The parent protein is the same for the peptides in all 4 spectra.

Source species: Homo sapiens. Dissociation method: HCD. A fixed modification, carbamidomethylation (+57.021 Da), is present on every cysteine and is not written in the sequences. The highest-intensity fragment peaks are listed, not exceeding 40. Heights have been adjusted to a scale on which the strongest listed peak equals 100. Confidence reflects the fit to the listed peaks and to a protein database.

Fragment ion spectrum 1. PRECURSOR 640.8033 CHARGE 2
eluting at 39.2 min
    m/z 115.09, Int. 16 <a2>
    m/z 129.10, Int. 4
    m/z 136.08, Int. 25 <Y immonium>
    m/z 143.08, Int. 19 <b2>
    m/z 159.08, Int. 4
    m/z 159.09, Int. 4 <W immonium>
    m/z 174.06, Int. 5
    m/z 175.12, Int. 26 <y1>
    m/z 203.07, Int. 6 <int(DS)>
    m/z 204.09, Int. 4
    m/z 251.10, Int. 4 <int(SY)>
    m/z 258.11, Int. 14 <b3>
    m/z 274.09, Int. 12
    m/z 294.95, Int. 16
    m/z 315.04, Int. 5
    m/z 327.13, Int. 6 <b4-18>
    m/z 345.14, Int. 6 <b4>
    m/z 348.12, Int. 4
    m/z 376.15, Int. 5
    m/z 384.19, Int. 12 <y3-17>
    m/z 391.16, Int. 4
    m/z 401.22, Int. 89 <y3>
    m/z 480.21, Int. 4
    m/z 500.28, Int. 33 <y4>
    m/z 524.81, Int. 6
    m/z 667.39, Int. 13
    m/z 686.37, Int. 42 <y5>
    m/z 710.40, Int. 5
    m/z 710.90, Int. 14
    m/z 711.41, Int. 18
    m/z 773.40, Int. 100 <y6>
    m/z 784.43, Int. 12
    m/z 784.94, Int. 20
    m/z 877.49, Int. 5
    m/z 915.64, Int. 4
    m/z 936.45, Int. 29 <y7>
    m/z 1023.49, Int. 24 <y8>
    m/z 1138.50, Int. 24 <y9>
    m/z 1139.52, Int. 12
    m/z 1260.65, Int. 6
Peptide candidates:
* AADSYSWVPER [99%]

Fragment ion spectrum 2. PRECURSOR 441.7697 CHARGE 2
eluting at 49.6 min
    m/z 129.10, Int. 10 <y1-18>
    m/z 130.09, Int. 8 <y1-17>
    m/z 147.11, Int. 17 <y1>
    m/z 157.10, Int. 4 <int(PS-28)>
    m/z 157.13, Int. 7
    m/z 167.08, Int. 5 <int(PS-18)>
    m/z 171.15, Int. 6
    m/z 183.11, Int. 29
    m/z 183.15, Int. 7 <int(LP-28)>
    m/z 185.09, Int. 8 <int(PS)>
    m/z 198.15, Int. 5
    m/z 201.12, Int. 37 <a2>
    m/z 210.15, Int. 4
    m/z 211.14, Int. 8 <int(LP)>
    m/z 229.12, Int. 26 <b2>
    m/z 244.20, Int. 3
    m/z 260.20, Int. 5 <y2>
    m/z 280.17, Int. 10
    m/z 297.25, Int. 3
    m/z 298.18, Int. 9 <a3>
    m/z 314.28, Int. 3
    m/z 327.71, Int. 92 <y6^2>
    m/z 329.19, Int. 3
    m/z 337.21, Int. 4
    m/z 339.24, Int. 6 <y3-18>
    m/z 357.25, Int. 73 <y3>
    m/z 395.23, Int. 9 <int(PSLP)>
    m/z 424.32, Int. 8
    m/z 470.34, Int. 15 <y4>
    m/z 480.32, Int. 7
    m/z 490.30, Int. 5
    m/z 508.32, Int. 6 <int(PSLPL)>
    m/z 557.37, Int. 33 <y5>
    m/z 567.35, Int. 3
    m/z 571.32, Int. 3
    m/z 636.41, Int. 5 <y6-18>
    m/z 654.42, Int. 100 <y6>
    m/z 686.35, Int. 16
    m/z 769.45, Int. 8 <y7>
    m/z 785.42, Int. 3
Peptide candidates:
* LDPSLPLK [99%]

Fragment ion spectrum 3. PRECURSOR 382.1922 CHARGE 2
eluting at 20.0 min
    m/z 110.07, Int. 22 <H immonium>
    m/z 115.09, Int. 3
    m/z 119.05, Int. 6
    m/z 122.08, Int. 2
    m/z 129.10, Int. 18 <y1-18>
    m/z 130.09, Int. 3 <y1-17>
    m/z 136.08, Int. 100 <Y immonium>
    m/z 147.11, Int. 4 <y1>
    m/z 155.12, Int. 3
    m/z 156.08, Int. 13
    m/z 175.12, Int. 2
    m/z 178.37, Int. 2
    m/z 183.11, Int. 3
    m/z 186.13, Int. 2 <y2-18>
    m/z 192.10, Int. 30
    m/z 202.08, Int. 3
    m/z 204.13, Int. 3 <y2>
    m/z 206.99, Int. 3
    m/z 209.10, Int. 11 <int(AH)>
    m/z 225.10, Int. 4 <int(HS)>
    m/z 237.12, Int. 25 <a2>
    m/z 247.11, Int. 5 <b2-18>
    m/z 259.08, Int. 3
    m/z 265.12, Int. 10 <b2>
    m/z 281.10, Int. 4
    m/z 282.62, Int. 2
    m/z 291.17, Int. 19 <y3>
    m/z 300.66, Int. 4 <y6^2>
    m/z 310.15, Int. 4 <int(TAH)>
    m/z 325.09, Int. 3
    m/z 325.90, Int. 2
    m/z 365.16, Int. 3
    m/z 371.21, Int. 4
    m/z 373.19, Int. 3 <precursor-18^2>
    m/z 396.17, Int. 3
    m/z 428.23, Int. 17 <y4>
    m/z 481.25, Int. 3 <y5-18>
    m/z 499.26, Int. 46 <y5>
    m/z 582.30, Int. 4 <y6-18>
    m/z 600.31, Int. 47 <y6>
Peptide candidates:
* YTAHSGK [99%]

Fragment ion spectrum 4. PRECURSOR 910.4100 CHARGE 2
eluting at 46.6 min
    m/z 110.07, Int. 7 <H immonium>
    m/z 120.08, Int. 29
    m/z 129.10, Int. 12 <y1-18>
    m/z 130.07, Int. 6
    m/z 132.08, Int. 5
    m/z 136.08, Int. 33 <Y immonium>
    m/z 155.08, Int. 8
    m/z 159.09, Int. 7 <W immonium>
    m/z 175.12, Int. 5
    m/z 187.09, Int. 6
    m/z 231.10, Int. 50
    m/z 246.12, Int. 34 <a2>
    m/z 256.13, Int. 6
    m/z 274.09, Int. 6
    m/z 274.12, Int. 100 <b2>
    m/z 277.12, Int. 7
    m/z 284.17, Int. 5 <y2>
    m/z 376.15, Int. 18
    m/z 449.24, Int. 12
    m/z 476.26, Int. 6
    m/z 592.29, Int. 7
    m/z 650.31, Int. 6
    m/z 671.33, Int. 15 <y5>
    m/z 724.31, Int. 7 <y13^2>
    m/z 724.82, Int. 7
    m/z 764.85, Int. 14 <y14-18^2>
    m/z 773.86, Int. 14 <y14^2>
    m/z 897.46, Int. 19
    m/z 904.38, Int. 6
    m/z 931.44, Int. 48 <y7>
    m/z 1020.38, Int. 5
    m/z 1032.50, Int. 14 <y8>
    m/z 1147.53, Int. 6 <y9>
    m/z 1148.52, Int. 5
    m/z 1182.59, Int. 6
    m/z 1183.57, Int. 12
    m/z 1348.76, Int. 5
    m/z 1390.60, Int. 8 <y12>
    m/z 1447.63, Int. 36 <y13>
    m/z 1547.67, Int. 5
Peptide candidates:
* SWVGGGEDTPYSNWHK [99%]

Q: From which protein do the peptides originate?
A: Complement component C1q receptor (CD93, Q9NPY3).

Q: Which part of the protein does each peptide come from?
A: YTAHSGK (37-43), LDPSLPLK (105-112), SWVGGGEDTPYSNWHK (115-130), AADSYSWVPER (624-634).

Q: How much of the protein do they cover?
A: That is 42 of 652 residues, so 6%.